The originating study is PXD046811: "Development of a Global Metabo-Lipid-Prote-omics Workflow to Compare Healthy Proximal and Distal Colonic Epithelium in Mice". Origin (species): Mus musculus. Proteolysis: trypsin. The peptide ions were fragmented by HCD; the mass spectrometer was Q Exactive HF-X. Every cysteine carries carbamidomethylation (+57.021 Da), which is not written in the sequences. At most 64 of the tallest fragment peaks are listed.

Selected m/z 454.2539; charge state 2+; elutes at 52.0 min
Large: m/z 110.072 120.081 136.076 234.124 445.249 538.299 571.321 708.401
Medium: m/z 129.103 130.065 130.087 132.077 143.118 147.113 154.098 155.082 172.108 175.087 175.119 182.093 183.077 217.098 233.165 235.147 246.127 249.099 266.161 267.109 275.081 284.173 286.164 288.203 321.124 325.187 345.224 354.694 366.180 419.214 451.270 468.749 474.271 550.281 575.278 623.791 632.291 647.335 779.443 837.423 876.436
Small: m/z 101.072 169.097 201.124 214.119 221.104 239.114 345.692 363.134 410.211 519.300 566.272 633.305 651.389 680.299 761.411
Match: QAGLSYIR
Confidence in the match: 0.99
Chemical formula: C40H66N12O12
Explained intensity: 33%
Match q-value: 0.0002
Species: Mus musculus
Neutral mass: 906.493 Da
Identified fragments: 101.072 = a1, 136.076 = imm Y, 172.108 = a2, 175.119 = y1, 182.093 = b2-H2O, 183.077 = b2-NH3, 239.114 = b3-H2O, 288.203 = y2, 445.249 = prec-H2O++, 451.270 = y3, 538.299 = y4, 651.389 = y5, 708.401 = y6, 779.443 = y7